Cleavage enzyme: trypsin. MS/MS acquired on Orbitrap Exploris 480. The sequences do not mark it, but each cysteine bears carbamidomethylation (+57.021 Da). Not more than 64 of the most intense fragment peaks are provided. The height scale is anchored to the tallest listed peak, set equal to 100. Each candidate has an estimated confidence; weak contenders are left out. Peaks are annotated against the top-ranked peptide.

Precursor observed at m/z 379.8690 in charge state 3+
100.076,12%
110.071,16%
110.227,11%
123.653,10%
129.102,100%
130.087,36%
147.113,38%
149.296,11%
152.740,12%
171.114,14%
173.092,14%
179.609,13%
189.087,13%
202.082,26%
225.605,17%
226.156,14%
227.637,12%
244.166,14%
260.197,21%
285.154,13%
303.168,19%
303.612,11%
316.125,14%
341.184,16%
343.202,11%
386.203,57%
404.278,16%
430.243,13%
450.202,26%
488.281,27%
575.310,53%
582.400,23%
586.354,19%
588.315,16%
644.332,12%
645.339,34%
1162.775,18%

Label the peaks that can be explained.
* 147.113 = y(1)+ +K
* 260.197 = y(2)+ +I
* 488.281 = y(4)+ +NN
* 575.310 = y(5)+ +S
* 303.168 = b(3)+ +KSS
* 450.202 = b(4)+ +M[+15.9949]
* 225.605 = b(4)++
* 129.102 = y(1)-H2O+
* 130.087 = y(1)-NH3+
* 285.154 = b(3)-H2O+
* 386.203 = b(4)-CH4SO+
* 316.125 = internal SNN

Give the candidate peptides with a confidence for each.
1. KSSM[+15.9949]LSNNIK (confidence 99%)

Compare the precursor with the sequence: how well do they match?
The calculated m/z is 379.8693, so the error is -0.7 ppm.

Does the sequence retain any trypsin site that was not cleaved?
1, after K1.